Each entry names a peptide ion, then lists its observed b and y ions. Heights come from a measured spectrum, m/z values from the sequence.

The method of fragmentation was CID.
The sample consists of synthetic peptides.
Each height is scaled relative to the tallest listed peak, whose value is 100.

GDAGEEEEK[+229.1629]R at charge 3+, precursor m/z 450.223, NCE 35
173.056 8 b2
175.119 3 y1
244.093 8 b3
266.692 5 y2^2+
301.114 3 b4
331.213 6 y3^2+
395.735 12 y4^2+
430.157 26 b5
460.256 80 y5^2+
524.777 62 y6^2+
553.288 83 y7^2+
559.199 2 b6
587.775 4 b9^2+
588.807 100 y8^2+

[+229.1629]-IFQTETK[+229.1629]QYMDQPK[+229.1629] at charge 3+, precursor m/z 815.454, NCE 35
301.197 2 y3^2+
343.254 6 b1
376.276 11 y1
473.328 17 y2
490.323 3 b2
601.387 17 y3
618.381 3 b3
653.892 10 b7^2+
716.414 5 y4
717.922 17 b8^2+
719.429 8 b4
748.421 3 y8^2+
798.945 9 y9^2+
799.453 16 b9^2+
847.455 5 y5
848.472 7 b5
863.466 2 y10^2+
864.973 4 b10^2+
913.990 12 y11^2+
922.487 100 b11^2+
949.519 1 b6
978.019 4 y12^2+
986.516 21 b12^2+
1010.518 5 y6
1035.042 2 b13^2+
1051.553 24 y13^2+
1138.576 3 y7
1843.966 1 b11

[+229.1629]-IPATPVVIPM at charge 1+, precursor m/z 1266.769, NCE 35
511.344 2 b3
612.392 12 b4
808.513 7 b6
907.581 32 b7
924.522 6 y9
1020.665 100 b8
1117.718 3 b9

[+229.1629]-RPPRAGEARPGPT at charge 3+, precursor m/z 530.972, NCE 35
217.118 13 y2
274.140 3 y3
299.669 1 y6^2+
368.743 11 b4^2+
371.193 20 y4
386.271 20 b1
392.701 1 y8^2+
404.261 3 b5^2+
428.220 3 y9^2+
432.772 11 b6^2+
483.324 16 b2
497.293 77 b7^2+
532.812 1 b8^2+
554.797 3 y11^2+
580.377 12 b3
598.331 41 y6
603.323 100 y12^2+
610.862 29 b9^2+
659.389 4 b10^2+
687.899 7 b11^2+
727.373 3 y7
736.478 3 b4
784.395 12 y8
855.432 27 y9

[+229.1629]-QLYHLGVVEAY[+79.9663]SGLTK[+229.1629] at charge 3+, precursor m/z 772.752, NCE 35
358.229 6 b1
376.276 30 y1
386.221 28 b4^2+
442.763 16 b5^2+
471.313 78 b2
477.323 48 y2
489.249 2 y6^2+
520.808 99 b7^2+
524.768 2 y7^2+
570.342 79 b8^2+
589.289 4 y8^2+
590.407 18 y3
634.376 100 b3
638.823 7 y9^2+
647.429 50 y4
670.382 85 b10^2+
688.357 2 y10^2+
716.868 12 y11^2+
734.461 74 y5
791.897 72 b11^2+
835.413 31 b12^2+
841.939 8 y13^2+
863.924 38 b13^2+
884.519 13 b5
920.466 61 b14^2+
923.471 3 y14^2+
941.541 6 b6
970.990 5 b15^2+
977.491 36 y6
980.013 5 y15^2+
1040.609 14 b7
1048.528 40 y7
1139.677 13 b8
1177.570 6 y8
1268.720 5 b9
1276.639 17 y9
1375.707 2 y10
1432.729 3 y11

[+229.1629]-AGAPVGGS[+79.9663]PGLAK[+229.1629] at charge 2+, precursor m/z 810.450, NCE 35
301.207 6 b1
358.229 10 b2
376.276 17 y1
429.266 36 b3
447.313 12 y2
526.319 2 b4
547.794 5 y9^2+
560.397 5 y3
596.320 3 y10^2+
617.418 2 y4
625.387 22 b5
631.839 1 y11^2+
660.350 1 y12^2+
682.409 12 b6
714.471 100 y5
739.430 9 b7
881.469 1 y6
906.428 2 b8
938.491 1 y7
995.512 7 y8
1060.503 2 b10
1094.581 11 y9
1173.587 7 b11
1191.634 10 y10
1244.624 8 b12
1262.671 4 y11
1319.692 2 y12

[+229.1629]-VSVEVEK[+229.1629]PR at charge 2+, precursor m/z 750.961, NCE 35
272.172 7 y2
329.239 41 b1
416.271 33 b2
515.339 27 b3
543.329 2 y7^2+
586.845 13 y8^2+
615.379 34 b7^2+
629.430 100 y3
644.382 76 b4
663.905 14 b8^2+
743.450 29 b5
758.472 13 y4
857.541 58 y5
872.493 83 b6
986.583 33 y6
1085.652 18 y7
1172.684 88 y8
1229.751 18 b7
1326.803 15 b8

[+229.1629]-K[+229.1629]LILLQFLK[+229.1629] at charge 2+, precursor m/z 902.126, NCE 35
376.276 75 y1
463.844 6 b4^2+
489.360 42 y2
520.386 12 b5^2+
584.415 46 b6^2+
587.428 100 b1
608.915 2 y8^2+
636.428 70 y3
657.949 41 b7^2+
700.512 72 b2
714.491 20 b8^2+
764.487 56 y4
813.596 90 b3
877.571 59 y5
926.680 67 b4
990.655 84 y6
1039.764 75 b5
1103.739 60 y7
1167.823 76 b6
1216.823 92 y8
1314.891 62 b7
1427.975 76 b8

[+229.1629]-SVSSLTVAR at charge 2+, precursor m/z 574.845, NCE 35
175.119 38 y1
246.156 8 y2
317.202 61 b1
345.224 10 y3
367.214 1 y7^2+
416.271 39 b2
446.272 14 y4
503.303 60 b3
559.356 62 y5
590.335 38 b4
646.388 33 y6
703.419 51 b5
733.420 87 y7
804.466 93 b6
832.489 57 y8
903.535 62 b7
974.572 100 b8